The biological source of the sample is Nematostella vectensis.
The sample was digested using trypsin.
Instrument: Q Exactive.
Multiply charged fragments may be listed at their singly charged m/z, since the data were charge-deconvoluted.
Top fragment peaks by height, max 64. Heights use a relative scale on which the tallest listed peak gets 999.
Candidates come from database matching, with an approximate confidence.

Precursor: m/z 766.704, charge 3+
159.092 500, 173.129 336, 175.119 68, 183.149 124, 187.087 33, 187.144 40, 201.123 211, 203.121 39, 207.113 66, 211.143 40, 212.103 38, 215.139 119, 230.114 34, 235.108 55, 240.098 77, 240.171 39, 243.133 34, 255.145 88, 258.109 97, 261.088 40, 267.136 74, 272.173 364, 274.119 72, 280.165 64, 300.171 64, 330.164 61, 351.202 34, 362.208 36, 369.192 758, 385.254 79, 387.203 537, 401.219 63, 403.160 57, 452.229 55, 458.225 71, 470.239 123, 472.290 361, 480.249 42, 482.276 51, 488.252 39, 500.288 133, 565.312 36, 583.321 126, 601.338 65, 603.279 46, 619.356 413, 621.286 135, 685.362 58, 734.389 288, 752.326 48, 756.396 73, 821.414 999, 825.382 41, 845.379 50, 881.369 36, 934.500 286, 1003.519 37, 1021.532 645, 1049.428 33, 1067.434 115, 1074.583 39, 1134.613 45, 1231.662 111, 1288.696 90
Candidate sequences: {"AIEQYM[+15.9949]EEGPISISDFSLPR": "high, 99%"}
Modifications: oxidation on M6
Share of listed intensity explained: 59%
Backbone bonds with an ion: 14 of 19
Source protein: MACPF domain-containing protein (NEMVEDRAFT_v1g196263, A7RF41)
Organism: Nematostella vectensis
Precursor neutral mass: 2297.090 Da
Order not shown by the fragments: A1-M6
Matched peaks: 175.119 y(1); 272.173 y(2); 385.254 y(3); 472.290 y(4); 619.356 y(5); 734.389 y(6); 821.414 y(7); 934.500 y(8); 1021.532 y(9); 1134.613 y(10); 1231.662 y(11); 1288.696 y(12); 752.326 b(6); 881.369 b(7); 1067.434 b(9); 255.145 y(2)-NH3; 601.338 y(5)-H2O; 1003.519 y(9)-H2O; 1049.428 b(9)-H2O; 173.129 internal-IS-CO; 183.149 internal-PI-CO; 201.123 internal-IS; 207.113 internal-FS-CO; 211.143 internal-PI; 215.139 internal-IE-CO; 230.114 internal-EQ-CO; 235.108 internal-FS; 240.098 internal-EQ-H2O; 243.133 internal-IE; 258.109 internal-EQ